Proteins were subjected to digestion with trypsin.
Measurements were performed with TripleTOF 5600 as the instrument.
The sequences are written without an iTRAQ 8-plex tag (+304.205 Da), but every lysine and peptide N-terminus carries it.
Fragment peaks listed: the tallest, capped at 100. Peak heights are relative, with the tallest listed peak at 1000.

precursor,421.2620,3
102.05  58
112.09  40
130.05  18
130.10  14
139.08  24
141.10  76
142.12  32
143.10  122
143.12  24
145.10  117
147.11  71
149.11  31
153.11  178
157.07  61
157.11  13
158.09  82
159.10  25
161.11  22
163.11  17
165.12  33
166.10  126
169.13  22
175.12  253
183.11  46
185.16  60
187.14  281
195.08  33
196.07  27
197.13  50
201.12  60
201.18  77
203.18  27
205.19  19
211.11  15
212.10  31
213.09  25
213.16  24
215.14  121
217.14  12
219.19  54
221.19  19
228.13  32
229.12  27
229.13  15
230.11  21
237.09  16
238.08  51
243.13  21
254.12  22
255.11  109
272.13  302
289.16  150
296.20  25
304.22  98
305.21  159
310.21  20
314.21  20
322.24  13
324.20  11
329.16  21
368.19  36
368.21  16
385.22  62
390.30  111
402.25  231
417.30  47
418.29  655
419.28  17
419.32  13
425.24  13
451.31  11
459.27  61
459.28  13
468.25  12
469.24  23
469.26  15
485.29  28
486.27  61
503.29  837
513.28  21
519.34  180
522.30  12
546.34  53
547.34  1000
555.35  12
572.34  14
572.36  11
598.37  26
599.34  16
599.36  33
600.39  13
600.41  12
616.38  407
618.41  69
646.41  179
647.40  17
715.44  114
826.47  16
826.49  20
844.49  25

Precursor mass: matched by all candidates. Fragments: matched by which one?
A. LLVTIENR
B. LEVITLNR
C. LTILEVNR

Result: B, LEVITLNR. Ion types: b and y; matched: 4 for A, 10 for B and 5 for C.

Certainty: confident
Peak assignments: 102.05 imm E; 112.09 imm R-NH3; 157.11 y1-H2O; 158.09 y1-NH3; 175.12 y1; 185.16 internal-VI-CO; 187.14 internal-IT-CO; 197.13 internal-IT-H2O; 201.12 internal-EV-CO; 211.11 internal-EV-H2O; 213.16 internal-VI; 215.14 internal-IT; 228.13 internal-LN; 229.12 internal-EV; 272.13 y2-NH3; 289.16 y2; 296.20 internal-VIT-H2O; 305.21 whole tag; 314.21 internal-VIT; 385.22 y3-NH3; 390.30 a1; 402.25 y3; 418.29 b1; 485.29 y4-H2O; 486.27 y4-NH3; 503.29 y4; 519.34 a2; 547.34 b2; 598.37 y5-H2O; 599.36 y5-NH3; 616.38 y5; 618.41 a3; 646.41 b3; 715.44 y6; 826.49 y7-H2O; 844.49 y7